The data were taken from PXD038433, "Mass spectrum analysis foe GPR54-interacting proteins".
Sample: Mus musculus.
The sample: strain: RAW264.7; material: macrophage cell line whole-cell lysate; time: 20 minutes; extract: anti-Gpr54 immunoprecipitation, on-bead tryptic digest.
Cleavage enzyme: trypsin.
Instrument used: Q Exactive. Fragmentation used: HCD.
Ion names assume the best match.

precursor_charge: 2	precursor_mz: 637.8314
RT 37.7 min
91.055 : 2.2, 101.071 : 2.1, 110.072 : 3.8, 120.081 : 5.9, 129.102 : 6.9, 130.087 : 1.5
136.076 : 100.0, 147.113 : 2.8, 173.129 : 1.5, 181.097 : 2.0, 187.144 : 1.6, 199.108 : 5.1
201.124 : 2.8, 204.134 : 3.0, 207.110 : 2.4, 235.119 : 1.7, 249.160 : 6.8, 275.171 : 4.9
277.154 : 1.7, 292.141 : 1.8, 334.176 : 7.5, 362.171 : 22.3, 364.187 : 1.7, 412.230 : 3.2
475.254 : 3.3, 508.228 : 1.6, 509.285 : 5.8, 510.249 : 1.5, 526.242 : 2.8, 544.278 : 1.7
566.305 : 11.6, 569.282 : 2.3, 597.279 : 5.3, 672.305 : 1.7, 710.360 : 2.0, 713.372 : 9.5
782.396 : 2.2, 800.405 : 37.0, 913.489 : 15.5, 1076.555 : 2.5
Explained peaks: immonium H at 110.07 | immonium F at 120.08 | y1-H2O at 129.10 | y1-NH3 at 130.09 | immonium Y at 136.08 | y1 at 147.11 | int IS-CO at 173.13 | b2-H2O at 181.10 | b2 at 199.11 | int IS at 201.12 | y2 at 204.13 | int PH at 235.12 | int YI-CO at 249.16 | y3 at 275.17 | int YI at 277.15 | int GPH at 292.14 | a3 at 334.18 | b3 at 362.17 | int YIS at 364.19 | y4 at 412.23 | b4 at 475.25 | y5 at 509.29 | b5-H2O at 544.28 | y6 at 566.31 | y7 at 713.37 | y8-H2O at 782.40 | y8 at 800.41 | y9 at 913.49 | y10 at 1076.56
Top hit: (+27.99)-VAYISFGPHAGK (0.85); something else (0.15)
Modified residues: formylation on the N-terminus
Calculated monoisotopic mass: 1273.6455 Da
Precursor error: +2.1 ppm
Matched intensity: 91%
Bonds covered: 10 of 11
Neutral mass: 1273.648 Da